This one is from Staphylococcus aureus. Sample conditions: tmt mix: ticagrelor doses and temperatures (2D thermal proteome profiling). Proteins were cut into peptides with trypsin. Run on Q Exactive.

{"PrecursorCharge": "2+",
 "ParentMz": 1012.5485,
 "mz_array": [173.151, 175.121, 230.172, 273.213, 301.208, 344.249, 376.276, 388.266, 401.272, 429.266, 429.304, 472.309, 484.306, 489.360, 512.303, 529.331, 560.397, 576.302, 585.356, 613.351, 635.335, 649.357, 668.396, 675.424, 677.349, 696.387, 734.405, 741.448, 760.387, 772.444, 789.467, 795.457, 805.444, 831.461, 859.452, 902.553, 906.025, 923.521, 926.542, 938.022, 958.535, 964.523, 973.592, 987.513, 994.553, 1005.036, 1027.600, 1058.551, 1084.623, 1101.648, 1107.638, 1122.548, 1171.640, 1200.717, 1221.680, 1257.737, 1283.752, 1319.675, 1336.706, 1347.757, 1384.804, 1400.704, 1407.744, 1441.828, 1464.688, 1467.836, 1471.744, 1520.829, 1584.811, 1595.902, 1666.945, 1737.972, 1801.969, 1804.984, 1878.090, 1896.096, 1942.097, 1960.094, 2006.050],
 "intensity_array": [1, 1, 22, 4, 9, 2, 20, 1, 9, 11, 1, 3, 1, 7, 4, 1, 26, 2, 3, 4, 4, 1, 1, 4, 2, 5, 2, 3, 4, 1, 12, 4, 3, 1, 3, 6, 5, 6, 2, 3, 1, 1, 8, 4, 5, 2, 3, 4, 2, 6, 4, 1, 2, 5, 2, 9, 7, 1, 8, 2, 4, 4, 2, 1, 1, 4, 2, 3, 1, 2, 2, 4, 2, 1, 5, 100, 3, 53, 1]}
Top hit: [+229.1629]-AQM[+15.9949]TM[+15.9949]VQAINDALK[+229.1629] [confident]
Mods: a TMT 6/10/11-plex tag on the N-terminus, oxidation on M3, oxidation on M5 and a TMT 6/10/11-plex tag on K14; Elemental formula: C80[13C]8H152N20[15N]2O27S2; Theoretical neutral mass: 2023.0848 Da; Error: -1.2 ppm; Intensity explained: 42%; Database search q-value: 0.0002; Precursor neutral mass: 2023.082 Da; Order taken from the database: none
Assigned peaks: [(376.276, "y1"), (489.360, "y2"), (560.397, "y3"), (675.424, "y4"), (789.467, "y5"), (902.553, "y6"), (973.592, "y7"), (1101.648, "y8"), (1200.717, "y9"), (1347.757, "y10"), (301.208, "b1"), (429.266, "b2"), (576.302, "b3"), (677.349, "b4"), (1122.548, "b8"), (772.444, "y5-NH3"), (1084.623, "y8-NH3"), (1283.752, "y10-CH4SO"), (1384.804, "y11-CH4SO"), (512.303, "b3-CH4SO"), (613.351, "b4-CH4SO"), (760.387, "b5-CH4SO"), (859.452, "b6-CH4SO"), (987.513, "b7-CH4SO"), (1058.551, "b8-CH4SO"), (1171.640, "b9-CH4SO"), (1400.704, "b11-CH4SO"), (1471.744, "b12-CH4SO"), (273.213, "a1"), (401.272, "a2"), (649.357, "a4"), (230.172, "tag ion")]